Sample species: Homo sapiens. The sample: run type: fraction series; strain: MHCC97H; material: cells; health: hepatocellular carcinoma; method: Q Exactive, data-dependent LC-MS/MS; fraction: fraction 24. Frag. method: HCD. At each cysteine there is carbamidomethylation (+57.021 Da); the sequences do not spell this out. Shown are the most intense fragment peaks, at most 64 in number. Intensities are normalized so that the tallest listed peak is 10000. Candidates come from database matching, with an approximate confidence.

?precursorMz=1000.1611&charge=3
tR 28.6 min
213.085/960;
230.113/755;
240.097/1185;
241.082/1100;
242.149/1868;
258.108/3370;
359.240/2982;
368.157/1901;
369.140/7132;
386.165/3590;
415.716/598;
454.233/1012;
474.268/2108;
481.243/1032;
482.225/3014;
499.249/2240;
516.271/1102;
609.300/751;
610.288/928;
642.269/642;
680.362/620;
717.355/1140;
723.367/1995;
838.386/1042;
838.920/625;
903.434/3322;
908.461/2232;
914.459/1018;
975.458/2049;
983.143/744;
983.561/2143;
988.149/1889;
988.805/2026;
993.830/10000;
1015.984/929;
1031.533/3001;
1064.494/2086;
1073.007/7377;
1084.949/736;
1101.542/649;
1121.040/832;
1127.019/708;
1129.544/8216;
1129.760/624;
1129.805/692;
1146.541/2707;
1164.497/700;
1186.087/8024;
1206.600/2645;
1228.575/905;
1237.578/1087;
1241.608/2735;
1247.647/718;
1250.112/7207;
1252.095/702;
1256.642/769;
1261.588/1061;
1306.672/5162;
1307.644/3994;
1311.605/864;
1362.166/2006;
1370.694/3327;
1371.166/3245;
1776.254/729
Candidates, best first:
- QEQLQLINNQLREEDDKWQDDLAR picked at isotope +1 (confidence 90%)
Modifications: none
Chemical formula: C126H201N39O46
Organism: Homo sapiens
Neutral mass: 2997.461 Da (M+1 peak)
Stretches of unproven order: Q1-E2, N9-L11, R12-E14, Q19-D20, L22-R24
Peak identities: a2 230.113; b2-H2O 240.097; b2-NH3 241.082; int(QL) 242.149; b2 258.108; y3 359.240; b3-H2O 368.157; b3-NH3 369.140; b3 386.165; y4 474.268; b4-H2O 481.243; b4-NH3 482.225; b4 499.249; y8++ 516.271; b5-H2O 609.300; b5-NH3 610.288; y6 717.355; b6-NH3 723.367; y13++ 838.386; y7 903.434; b16-NH3++ 975.458; parent-H2O+++ 993.830; y16++ 1015.984; y8 1031.533; y17-NH3++ 1064.494; y17++ 1073.007; y18-NH3++ 1121.040; y18++ 1129.544; y9 1146.541; y19++ 1186.087; y20-NH3++ 1241.608; y20++ 1250.112; y10 1261.588; y21++ 1306.672; b21-NH3++ 1311.605; y22-NH3++ 1362.166; y22++ 1370.694